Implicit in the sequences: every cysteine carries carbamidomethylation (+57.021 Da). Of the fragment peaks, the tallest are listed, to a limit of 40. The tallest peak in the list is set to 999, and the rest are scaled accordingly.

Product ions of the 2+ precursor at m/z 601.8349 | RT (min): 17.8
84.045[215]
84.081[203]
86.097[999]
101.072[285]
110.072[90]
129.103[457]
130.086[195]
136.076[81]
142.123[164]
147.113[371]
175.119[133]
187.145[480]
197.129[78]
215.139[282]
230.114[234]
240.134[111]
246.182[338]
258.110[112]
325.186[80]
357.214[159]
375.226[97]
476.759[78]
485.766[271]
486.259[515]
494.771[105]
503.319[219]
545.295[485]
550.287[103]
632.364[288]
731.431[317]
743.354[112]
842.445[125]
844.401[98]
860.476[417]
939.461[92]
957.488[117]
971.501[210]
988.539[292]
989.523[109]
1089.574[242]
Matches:
- ITQEVEKEVK: 99%
Mods: none
Theoretical neutral mass: 1201.6554 Da
Precursor mass error: -0.1 ppm
Share of listed intensity explained: 86%
Order not fixed by the main ion series: none
Assignments: 86.097 (immonium L/I); 486.259 (y8-NH3²⁺); 545.295 (y9²⁺); 187.145 (a2); 129.103 (y1-H2O); 860.476 (y7); 147.113 (y1); 246.182 (y2); 731.431 (y6); 988.539 (y8); 632.364 (y5); 101.072 (immonium Q); 215.139 (b2); 485.766 (y8-H2O²⁺); 1089.574 (y9); 230.114 (int TQ); 503.319 (y4); 84.045 (immonium E-H2O); 971.501 (y8-NH3); 84.081 (immonium K-NH3); 130.086 (y1-NH3); 357.214 (y3-H2O); 957.488 (b8); 258.110 (int QE); 494.771 (y8²⁺); 375.226 (y3); 325.186 (b3-H2O); 197.129 (b2-H2O)

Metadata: Species of origin: Fusarium graminearum. Sample details: extract: stress granule-enriched fraction. Digestion: trypsin. The experiment used Q Exactive as its mass spectrometer.